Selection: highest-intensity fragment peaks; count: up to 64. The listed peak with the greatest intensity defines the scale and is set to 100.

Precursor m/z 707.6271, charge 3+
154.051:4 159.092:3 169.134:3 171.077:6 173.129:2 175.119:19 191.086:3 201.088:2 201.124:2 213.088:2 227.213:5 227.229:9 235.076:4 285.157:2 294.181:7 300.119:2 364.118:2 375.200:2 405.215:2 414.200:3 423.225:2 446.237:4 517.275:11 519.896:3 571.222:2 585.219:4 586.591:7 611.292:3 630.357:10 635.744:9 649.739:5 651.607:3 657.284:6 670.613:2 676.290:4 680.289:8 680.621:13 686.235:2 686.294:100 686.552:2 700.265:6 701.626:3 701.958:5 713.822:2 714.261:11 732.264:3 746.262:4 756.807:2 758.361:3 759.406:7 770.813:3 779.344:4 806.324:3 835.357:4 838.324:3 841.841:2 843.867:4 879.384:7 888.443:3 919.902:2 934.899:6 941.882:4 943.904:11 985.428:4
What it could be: no confident match

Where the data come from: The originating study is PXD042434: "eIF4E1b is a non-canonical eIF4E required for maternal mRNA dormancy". Sample origin: Danio rerio. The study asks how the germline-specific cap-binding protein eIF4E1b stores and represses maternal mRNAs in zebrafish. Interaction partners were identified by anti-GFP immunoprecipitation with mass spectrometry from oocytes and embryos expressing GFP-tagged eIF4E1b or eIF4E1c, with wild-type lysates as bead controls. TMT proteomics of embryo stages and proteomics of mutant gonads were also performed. Enzymatic digestion was performed using trypsin. Frag. method: HCD.